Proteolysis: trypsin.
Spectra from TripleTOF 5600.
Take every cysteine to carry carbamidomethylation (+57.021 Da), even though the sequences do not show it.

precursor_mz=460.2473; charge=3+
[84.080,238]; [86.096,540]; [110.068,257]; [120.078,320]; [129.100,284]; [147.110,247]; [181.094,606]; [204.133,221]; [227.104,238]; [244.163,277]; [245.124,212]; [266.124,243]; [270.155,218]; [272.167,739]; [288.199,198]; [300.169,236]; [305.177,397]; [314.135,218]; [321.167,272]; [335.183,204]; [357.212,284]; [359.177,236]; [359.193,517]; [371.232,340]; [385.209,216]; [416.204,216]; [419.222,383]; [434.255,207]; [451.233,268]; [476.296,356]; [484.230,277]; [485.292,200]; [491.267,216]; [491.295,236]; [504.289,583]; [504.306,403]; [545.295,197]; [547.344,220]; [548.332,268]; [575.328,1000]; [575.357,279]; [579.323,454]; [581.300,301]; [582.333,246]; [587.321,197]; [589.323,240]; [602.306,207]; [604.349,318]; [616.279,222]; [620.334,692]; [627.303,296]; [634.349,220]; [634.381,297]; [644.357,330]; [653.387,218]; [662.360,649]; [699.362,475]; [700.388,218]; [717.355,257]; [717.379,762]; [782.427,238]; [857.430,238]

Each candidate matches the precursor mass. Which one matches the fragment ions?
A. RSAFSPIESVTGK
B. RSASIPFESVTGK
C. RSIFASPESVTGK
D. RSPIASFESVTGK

C (RSIFASPESVTGK). Matched b and y ions stand at 3 for A, 3 for B, 8 for C and 3 for D.

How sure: 99%
Ion assignments: 204.133 = y2; 305.177 = y3; 620.334 = y6; 717.379 = y7; 359.193 = y7^2; 504.289 = b4; 575.328 = b5; 662.360 = b6; 129.100 = y1-H2O; 602.306 = y6-H2O; 699.362 = y7-H2O; 857.430 = y9-H2O; 644.357 = b6-H2O; 476.296 = a4; 314.135 = int SPE; 84.080 = immonium K-NH3; 86.096 = immonium L/I; 120.078 = immonium F